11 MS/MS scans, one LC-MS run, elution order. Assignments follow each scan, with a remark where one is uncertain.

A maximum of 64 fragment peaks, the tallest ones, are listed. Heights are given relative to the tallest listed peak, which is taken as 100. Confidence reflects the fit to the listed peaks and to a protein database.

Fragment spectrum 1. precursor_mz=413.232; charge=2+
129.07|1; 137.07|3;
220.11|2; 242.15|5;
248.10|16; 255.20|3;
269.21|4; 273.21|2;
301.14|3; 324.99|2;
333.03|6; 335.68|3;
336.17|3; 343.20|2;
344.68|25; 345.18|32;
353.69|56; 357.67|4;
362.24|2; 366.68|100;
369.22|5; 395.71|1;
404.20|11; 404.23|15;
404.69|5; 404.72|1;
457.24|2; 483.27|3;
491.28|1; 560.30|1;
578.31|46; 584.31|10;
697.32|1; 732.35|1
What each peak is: nothing assigned
Sequence: unidentified

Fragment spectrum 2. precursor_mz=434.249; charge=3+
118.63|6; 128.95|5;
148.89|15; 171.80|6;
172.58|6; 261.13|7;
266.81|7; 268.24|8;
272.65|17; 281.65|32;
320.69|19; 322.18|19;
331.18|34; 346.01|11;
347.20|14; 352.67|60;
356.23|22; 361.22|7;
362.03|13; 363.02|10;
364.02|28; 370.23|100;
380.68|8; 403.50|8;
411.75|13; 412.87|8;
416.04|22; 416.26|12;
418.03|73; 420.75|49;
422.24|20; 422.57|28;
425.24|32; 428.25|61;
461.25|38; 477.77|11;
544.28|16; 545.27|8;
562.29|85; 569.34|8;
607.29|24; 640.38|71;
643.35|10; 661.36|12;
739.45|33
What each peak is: 272.65 y5-18^2; 281.65 y5^2; 320.69 b5^2; 322.18 y6-18^2; 331.18 y6^2; 347.20 y3; 361.22 b6-18^2; 370.23 b6^2; 411.75 b7-18^2; 420.75 b7^2; 428.25 precursor-18^3; 461.25 y4; 477.77 b8^2; 544.28 y5-18; 545.27 y5-17; 562.29 y5; 569.34 b4; 640.38 b5; 643.35 y6-18; 661.36 y6; 739.45 b6
Sequence: K[Propionyl]RDLAVTNTAR
Confidence in the match: moderate, 75%
Not ruled out: [Propionyl]-KRDLAVTNTAR (very low, 5%); none of these (very low, 20%)
Localization is not certain.
Protein: Large ribosomal subunit protein uL6 (rpl6p, A0A060HGG4)

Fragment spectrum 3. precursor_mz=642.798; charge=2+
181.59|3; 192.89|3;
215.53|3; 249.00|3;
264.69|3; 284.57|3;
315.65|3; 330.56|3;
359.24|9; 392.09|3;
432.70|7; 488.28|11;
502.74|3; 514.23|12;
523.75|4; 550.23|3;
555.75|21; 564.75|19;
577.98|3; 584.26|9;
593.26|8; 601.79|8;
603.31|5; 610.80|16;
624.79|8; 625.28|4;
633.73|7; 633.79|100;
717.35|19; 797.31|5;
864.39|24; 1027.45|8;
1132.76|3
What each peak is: 359.24 y2; 432.70 y6^2; 488.28 y3; 514.23 y7^2; 550.23 b5-18; 555.75 b9^2; 564.75 y8^2; 584.26 y9-18^2; 593.26 y9^2; 603.31 y4; 610.80 precursor-64^2; 633.79 precursor-18^2; 717.35 y5; 797.31 b7; 864.39 y6; 1027.45 y7
Sequence: VGTYM[Oxidation]NDEK[Propionyl]R
Confidence in the match: moderate, 65%
Not ruled out: none of these (very low, 35%)

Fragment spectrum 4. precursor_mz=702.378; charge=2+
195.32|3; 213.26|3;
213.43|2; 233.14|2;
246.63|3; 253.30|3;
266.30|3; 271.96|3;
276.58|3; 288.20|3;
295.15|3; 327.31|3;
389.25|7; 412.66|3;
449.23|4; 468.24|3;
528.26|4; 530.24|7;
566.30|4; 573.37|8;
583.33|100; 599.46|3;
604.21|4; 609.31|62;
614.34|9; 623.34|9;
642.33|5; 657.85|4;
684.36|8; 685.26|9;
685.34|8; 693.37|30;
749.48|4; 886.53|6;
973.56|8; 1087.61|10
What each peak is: 288.20 y2; 389.25 y3; 573.37 y4; 614.34 y10-18^2; 623.34 y10^2; 657.85 y11-18^2; 693.37 precursor-18^2; 886.53 y6; 973.56 y7; 1087.61 y8
Sequence: ASGTNSK[Propionyl]EK[Propionyl]TLR
Confidence in the match: high, 85%
Not ruled out: none of these (very low, 15%)
PTMs: propionylation on K7 and propionylation on K9
Calculated monoisotopic mass: 1402.7416 Da
Share of listed intensity explained: 27%
Protein: SMC-Scp complex subunit ScpB (NVIE_006990, A0A060HP20)

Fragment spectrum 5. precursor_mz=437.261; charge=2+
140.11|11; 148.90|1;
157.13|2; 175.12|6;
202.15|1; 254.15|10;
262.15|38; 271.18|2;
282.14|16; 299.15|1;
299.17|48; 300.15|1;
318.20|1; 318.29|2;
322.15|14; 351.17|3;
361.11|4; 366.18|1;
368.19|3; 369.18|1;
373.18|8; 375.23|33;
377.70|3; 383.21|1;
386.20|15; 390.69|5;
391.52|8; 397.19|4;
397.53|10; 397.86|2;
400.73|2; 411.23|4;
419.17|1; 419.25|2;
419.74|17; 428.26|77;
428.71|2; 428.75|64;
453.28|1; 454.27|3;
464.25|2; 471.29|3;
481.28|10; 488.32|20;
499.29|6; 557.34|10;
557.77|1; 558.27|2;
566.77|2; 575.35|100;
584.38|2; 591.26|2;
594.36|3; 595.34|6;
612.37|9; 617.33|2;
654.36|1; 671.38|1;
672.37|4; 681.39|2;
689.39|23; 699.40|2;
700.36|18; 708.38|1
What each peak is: 157.13 a1; 175.12 y1; 262.15 y2; 271.18 a2; 282.14 b2-17; 299.17 b2; 368.19 b3-18; 369.18 b3-17; 375.23 y3; 386.20 b3; 428.26 precursor-18^2; 428.75 precursor-17^2; 471.29 y4-17; 481.28 b4-18; 488.32 y4; 499.29 b4; 557.34 y5-18; 575.35 y5; 584.38 a5; 594.36 b5-18; 595.34 b5-17; 612.37 b5; 671.38 y6-18; 672.37 y6-17; 681.39 b6-18; 689.39 y6; 699.40 b6
Sequence: K[Propionyl]NSLLSR
Confidence in the match: high, 90%
Not ruled out: none in contention
PTMs: propionylation on K1
Calculated monoisotopic mass: 872.5080 Da
Share of listed intensity explained: 77%

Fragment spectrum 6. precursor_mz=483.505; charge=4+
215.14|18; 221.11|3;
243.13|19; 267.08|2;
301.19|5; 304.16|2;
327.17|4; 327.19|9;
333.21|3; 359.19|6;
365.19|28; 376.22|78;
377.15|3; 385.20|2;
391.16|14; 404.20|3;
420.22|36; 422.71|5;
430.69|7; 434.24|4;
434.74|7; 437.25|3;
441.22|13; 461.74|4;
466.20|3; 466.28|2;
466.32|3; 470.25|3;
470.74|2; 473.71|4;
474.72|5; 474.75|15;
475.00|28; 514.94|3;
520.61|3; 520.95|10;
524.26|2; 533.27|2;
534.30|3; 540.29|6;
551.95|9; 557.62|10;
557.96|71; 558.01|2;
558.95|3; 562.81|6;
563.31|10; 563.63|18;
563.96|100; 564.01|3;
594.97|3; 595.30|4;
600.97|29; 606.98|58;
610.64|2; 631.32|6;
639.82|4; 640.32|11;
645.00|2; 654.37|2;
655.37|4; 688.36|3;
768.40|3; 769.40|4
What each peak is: 215.14 a2; 221.11 y3^2; 243.13 b2; 304.16 y2; 327.19 y5^2; 404.20 b6^2; 434.24 y7^2; 441.22 y3; 520.61 y13^3; 524.26 b9-17^2; 534.30 y9^2; 540.29 y4; 562.81 y10^2; 563.63 y14^3; 639.82 b11^2; 768.40 y6
Sequence: LEENHK[Propionyl]GTVVDIVHER
Confidence in the match: high, 85%
Not ruled out: none of these (very low, 15%)
PTMs: propionylation on K6
Calculated monoisotopic mass: 1929.9908 Da
Share of listed intensity explained: 16%
Protein: Large ribosomal subunit protein uL2 (rpl2p, A0A060HNR3)

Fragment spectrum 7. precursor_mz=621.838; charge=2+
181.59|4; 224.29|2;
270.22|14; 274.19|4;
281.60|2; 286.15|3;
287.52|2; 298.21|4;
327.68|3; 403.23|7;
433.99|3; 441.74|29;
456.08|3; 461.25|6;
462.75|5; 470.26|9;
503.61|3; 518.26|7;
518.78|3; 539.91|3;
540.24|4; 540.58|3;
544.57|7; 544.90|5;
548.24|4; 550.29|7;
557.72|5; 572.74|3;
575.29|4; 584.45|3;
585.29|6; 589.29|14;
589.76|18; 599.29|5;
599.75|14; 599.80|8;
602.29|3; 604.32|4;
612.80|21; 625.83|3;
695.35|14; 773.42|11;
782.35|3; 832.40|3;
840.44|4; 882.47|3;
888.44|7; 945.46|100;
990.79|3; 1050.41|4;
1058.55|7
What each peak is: 270.22 a2; 274.19 y2; 298.21 b2; 403.23 y3; 470.26 b4; 518.26 y4; 589.29 y5; 773.42 y6; 840.44 b7; 888.44 y7; 945.46 y8; 1058.55 y9
Sequence: K[Propionyl]LGDK[Propionyl]ADEVR
Confidence in the match: high, 85%
Not ruled out: none of these (very low, 15%)
PTMs: propionylation on K1 and propionylation on K5
Calculated monoisotopic mass: 1241.6616 Da
Share of listed intensity explained: 45%
Protein: Peptidyl-prolyl cis-trans isomerase (NVIE_012080, A0A060HPH9)

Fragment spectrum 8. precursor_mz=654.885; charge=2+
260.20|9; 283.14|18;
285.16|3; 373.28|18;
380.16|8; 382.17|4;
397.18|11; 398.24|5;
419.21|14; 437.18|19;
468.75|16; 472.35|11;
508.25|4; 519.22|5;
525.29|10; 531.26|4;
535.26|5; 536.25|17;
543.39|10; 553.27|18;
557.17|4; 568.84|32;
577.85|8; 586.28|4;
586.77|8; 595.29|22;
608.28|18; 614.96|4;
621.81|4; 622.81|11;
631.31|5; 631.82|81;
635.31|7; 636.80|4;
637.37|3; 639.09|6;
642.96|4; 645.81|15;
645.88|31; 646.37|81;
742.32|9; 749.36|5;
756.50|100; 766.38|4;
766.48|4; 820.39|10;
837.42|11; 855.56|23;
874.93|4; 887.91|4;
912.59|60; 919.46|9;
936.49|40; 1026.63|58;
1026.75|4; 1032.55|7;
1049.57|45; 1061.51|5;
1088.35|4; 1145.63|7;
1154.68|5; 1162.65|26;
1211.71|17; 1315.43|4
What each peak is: 260.20 y2; 283.14 b3; 285.16 internal VNA; 373.28 y3; 380.16 b4-17; 397.18 b4; 398.24 internal NAVL; 437.18 b5-17; 472.35 y4; 535.26 b6-18; 536.25 b6-17; 543.39 y5; 553.27 b6; 577.85 y11^2; 635.31 b7-17; 645.88 precursor-18^2; 646.37 precursor-17^2; 749.36 b8-17; 756.50 y7; 766.38 b8; 820.39 b9-17; 837.42 b9; 855.56 y8; 912.59 y9; 919.46 b10-17; 936.49 b10; 1026.63 y10; 1032.55 b11-17; 1049.57 b11; 1145.63 b12-17; 1154.68 y11; 1162.65 b12; 1211.71 y12
Sequence: PGQNGVVNAVLIK
Confidence in the match: very high, 99%
Not ruled out: none in contention
PTMs: none
Calculated monoisotopic mass: 1307.7561 Da
Share of listed intensity explained: 69%
Protein: Small ribosomal subunit protein eS8 (rps8e, A0A060HMZ5)

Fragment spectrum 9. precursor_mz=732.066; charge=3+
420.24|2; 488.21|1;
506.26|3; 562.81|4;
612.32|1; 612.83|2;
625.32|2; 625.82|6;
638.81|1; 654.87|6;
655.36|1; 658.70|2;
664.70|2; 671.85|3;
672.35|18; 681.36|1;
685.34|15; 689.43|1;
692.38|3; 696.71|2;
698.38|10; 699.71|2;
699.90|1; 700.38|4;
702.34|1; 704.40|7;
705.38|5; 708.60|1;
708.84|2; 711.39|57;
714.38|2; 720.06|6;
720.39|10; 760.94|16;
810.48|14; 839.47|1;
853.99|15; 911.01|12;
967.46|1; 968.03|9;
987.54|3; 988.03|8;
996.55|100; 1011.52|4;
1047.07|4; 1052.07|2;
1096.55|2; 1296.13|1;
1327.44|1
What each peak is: 420.24 y6^2; 488.21 b5; 506.26 y8^2; 562.81 y9^2; 654.87 y10^2; 664.70 y17^3; 698.38 y18^3; 704.40 y11^2; 760.94 y12^2; 810.48 y13^2; 839.47 y6; 853.99 y14^2; 911.01 y15^2; 968.03 y16^2; 987.54 y17-18^2; 988.03 y17-17^2; 996.55 y17^2; 1011.52 y8; 1047.07 y18^2
Sequence: TTGNNSVLVK[Propionyl]IGDK[Propionyl]EHTIR
Confidence in the match: high, 90%
Not ruled out: none in contention
PTMs: propionylation on K10 and propionylation on K14
Calculated monoisotopic mass: 2193.1753 Da
Share of listed intensity explained: 58%
Protein: Biotin carboxyl carrier protein of putative acetyl-CoA/ propionyl-CoA carboxylase (accA, A0A060HPY2)

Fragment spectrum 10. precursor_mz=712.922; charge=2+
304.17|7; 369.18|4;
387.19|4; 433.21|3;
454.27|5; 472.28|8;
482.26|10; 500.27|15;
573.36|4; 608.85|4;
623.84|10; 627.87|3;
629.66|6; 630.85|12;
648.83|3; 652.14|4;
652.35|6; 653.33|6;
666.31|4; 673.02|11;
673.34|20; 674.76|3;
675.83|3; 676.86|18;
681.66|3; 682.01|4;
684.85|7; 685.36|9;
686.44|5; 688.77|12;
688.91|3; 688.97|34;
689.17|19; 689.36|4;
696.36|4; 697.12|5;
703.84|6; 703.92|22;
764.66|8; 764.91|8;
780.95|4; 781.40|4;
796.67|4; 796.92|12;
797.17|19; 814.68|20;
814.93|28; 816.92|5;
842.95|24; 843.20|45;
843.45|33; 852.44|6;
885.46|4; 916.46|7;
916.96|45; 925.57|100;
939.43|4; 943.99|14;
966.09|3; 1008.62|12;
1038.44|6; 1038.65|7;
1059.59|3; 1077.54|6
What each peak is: 369.18 b4-18; 387.19 b4; 472.28 a5; 482.26 b5-18; 500.27 b5; 573.36 y4; 627.87 y11^2; 686.44 y5; 703.92 precursor-18^2; 925.57 y8; 1038.65 y9
Sequence: LGTDLPAALEK[Propionyl]LK
Confidence in the match: very low, 25%
Not ruled out: LGTDLPAALEKLK[Propionyl] (very low, 10%); none of these (moderate, 65%)
Localization is not certain.

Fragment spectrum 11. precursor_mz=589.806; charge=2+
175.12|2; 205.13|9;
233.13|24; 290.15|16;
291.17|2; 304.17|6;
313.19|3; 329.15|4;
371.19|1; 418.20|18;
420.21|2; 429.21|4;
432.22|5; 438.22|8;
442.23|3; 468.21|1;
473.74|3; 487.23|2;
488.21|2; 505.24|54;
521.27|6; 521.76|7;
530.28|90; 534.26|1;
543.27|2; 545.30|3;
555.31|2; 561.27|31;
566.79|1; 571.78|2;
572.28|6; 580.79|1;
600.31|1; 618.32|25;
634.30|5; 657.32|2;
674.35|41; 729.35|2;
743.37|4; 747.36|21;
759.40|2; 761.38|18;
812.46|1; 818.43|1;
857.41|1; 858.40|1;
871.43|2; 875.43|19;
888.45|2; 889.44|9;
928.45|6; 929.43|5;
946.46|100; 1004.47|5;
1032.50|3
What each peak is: 175.12 y1; 429.21 y8-18^2; 438.22 y8^2; 487.23 y4-17; 561.27 y5; 580.79 precursor-18^2; 657.32 y6-17; 674.35 y6; 743.37 y7-18; 761.38 y7; 857.41 y8-18; 858.40 y8-17; 875.43 y8
Sequence: FRNSIGNSQR
Confidence in the match: high, 90%
Not ruled out: none in contention
PTMs: none
Calculated monoisotopic mass: 1177.5952 Da
Share of listed intensity explained: 22%

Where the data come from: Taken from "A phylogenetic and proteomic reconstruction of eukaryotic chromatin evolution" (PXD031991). The sample: organism: Acanthamoeba castellanii; extract: acid-extracted histones. Proteolytic enzyme: trypsin. Acquisition: CID on Orbitrap Fusion Lumos.